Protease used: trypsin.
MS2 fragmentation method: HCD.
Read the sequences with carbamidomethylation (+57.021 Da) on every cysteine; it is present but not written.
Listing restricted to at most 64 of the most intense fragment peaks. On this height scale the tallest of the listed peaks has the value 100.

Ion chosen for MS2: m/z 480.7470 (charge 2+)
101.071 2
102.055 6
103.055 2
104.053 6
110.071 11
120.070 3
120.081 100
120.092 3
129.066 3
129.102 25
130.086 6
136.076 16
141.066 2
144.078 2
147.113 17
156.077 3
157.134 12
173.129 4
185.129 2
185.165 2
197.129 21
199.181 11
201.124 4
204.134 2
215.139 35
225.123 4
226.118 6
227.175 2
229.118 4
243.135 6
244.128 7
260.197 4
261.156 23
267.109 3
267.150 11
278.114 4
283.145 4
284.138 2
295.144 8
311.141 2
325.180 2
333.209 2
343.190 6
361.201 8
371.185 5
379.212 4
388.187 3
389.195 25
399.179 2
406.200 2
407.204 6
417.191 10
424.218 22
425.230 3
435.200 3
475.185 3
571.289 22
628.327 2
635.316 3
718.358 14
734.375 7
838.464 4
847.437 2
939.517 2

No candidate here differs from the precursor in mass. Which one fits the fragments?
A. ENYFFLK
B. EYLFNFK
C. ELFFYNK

The peptide is ELFFYNK (C). Matched b and y fragment ions: 2 for A, 2 for B and 6 for C.

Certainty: firm
Explained peaks:
a1	102.055
imm. F	120.081
y1-18	129.102
y1-17	130.086
imm. Y	136.076
y1	147.113
a2	215.139
b2-18	225.123
b2	243.135
y2-17	244.128
y2	261.156
int FF-28	267.150
int YN	278.114
int FY-28	283.145
int FF	295.144
int FY	311.141
y3	424.218
y4	571.289
y5	718.358